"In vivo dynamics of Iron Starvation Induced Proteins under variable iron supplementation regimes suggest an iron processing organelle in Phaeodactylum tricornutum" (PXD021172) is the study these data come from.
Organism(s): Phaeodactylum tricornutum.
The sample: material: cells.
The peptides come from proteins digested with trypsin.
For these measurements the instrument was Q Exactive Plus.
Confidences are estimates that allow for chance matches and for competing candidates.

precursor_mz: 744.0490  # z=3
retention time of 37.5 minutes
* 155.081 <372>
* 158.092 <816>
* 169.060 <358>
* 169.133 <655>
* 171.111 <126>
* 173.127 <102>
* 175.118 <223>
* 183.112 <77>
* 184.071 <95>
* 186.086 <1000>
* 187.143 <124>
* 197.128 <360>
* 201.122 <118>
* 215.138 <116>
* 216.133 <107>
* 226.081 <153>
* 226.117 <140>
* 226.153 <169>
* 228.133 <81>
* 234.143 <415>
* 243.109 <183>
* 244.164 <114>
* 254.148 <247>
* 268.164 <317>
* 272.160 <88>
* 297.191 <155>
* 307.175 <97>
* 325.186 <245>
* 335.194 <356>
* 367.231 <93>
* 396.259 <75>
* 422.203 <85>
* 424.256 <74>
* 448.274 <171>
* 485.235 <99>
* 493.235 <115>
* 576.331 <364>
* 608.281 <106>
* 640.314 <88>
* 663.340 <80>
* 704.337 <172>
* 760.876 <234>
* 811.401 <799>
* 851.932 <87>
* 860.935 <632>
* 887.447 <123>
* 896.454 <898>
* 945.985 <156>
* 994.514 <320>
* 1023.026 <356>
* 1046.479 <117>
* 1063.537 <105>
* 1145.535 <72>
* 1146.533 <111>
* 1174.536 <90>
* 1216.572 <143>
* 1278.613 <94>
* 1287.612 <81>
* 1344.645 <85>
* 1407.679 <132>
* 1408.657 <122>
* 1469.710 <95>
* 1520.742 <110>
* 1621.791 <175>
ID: NAGPVAVTIETTRGD(+57.02)DGALTSK - 35% or NAGPVAVTIETTRGDD(+57.02)GALTSK - 30% or NAGPVAVTIE(+57.02)TTRGDDGALTSK - 5% or something unlisted - 30%
The peaks do not settle the modification site.
Precursor neutral mass: 2229.125 Da
Fragment matches (first sequence):
155.081	int(GP)
158.092	a(2)
169.060	b(2)-17
169.133	int(PV-28)
171.111	int(VA)
173.127	int(VT-28)
183.112	int(VT-18)
186.086	b(2)
187.143	int(TI-28)
197.128	int(PV)
201.122	int(VT)
215.138	int(TI)
216.133	y(2)-18
226.081	b(3)-17
226.117	int(AGP)
234.143	y(2)
243.109	b(3)
254.148	int(GPV)
268.164	int(PVA)
272.160	int(AVT)
325.186	int(AGPV)
335.194	y(3)
367.231	int(PVAV)
422.203	b(5)-17
448.274	y(4)
493.235	b(6)-17
576.331	y(6)
663.340	y(19)^3+
704.337	y(13)^2+
760.876	y(14)^2+
811.401	y(15)^2+
851.932	y(16)-18^2+
860.935	y(16)^2+
887.447	y(17)-18^2+
896.454	y(17)^2+
945.985	y(18)^2+
994.514	y(19)^2+
1023.026	y(20)^2+
1278.613	y(12)
1407.679	y(13)
1520.742	y(14)
1621.791	y(15)